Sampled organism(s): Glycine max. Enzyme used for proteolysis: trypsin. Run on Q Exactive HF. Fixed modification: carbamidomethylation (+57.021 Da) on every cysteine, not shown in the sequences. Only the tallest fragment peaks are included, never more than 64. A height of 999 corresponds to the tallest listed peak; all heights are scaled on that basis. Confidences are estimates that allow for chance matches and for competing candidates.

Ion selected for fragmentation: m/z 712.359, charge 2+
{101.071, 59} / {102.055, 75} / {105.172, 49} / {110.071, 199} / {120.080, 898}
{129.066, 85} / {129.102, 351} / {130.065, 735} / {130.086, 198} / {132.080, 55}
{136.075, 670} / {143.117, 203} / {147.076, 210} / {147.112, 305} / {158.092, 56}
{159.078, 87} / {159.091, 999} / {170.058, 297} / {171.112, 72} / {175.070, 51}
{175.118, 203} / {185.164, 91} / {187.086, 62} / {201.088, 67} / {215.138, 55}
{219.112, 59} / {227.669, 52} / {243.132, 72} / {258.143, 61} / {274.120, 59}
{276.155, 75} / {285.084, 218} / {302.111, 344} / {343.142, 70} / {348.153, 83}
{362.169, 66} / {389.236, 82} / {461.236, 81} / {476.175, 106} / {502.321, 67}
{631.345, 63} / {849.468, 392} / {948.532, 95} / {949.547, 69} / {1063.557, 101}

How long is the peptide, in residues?
12 residues.

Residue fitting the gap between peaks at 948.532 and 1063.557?
Observed 115.025, residue mass 115.027, matched to aspartate (D).

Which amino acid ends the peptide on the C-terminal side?
Lysine, symbol K.

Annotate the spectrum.
147.11 [y1]; 276.16 [y2]; 389.24 [y3]; 502.32 [y4]; 849.47 [y7]; 948.53 [y8]; 1063.56 [y9]; 175.07 [b2]; 476.18 [b4]; 129.10 [y1-H2O]; 130.09 [y1-NH3]; 258.14 [y2-H2O]; 343.14 [b3-H2O]; 147.08 [a2]; 201.09 [internal AE]; 215.14 [internal EI-CO]; 219.11 [internal FA]; 243.13 [internal EI]; 302.11 [internal WD]; 348.15 [internal FAE]; 362.17 [internal DVF]; 461.24 [internal FAEI]; 102.06 [immonium E]; 120.08 [immonium F]; 159.09 [immonium W]

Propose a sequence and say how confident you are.
* SSWDVFAEILEK (confident)